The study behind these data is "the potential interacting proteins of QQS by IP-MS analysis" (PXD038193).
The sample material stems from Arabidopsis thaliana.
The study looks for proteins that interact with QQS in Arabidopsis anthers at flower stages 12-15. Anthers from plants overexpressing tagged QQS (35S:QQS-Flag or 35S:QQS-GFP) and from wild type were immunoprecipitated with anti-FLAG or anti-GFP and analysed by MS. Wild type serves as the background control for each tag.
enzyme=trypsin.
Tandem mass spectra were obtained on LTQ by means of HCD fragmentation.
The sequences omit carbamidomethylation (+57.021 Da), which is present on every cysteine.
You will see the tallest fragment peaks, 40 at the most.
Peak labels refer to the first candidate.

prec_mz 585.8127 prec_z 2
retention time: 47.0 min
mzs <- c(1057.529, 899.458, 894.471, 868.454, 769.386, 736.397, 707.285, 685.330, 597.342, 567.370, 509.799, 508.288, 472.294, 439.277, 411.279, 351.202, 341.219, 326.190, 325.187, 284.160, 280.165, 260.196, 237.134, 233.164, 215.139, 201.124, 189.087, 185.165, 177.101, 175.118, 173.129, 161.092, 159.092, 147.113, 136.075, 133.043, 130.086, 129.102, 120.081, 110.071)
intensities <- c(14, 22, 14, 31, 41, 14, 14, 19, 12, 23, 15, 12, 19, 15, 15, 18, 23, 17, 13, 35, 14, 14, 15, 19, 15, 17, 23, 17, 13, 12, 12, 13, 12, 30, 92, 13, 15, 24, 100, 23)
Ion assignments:
- 175.118: y1
- 685.330: y5
- 899.458: y7
- 120.081: immonium F
- 136.075: immonium Y
Interpretation: TGITIAEYFR
Posterior probability: 50%
Other contenders: -
Precursor neutral mass: 1169.611 Da